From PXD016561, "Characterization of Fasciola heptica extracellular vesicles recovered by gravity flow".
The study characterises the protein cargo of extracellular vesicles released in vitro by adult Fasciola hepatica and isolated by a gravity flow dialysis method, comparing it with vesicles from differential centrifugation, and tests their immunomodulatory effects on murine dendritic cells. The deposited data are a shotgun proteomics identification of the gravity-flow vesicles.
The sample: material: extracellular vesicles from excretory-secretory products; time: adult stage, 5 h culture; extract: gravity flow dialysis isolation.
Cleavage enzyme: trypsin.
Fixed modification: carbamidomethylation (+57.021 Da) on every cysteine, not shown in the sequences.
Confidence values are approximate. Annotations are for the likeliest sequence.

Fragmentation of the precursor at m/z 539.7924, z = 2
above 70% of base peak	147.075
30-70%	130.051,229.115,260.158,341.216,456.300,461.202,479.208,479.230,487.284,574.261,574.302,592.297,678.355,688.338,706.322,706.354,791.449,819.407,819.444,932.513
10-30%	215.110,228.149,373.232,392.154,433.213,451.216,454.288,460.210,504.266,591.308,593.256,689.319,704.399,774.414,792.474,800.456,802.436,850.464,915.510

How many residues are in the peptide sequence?
The peptide is 9 residues long.

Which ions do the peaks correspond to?
  147.075 y1
  260.158 y2
  479.208 b4
  487.284 y4
  819.407 b7
  461.202 b4-H2O
  341.216 int. INI
  229.115 b2
  706.354 b6
  592.297 b5
  688.338 b6-H2O
  130.051 y1-NH3
  932.513 b8
  451.216 a4
  689.319 b6-NH3
  850.464 y7

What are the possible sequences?
IDSYINILQ (99%)

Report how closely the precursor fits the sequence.
The calculated m/z comes out at 539.7926, for an error of -0.4 ppm.

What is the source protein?
V-type proton ATPase subunit (D915_006459, A0A4E0R737), residues 347 to 355.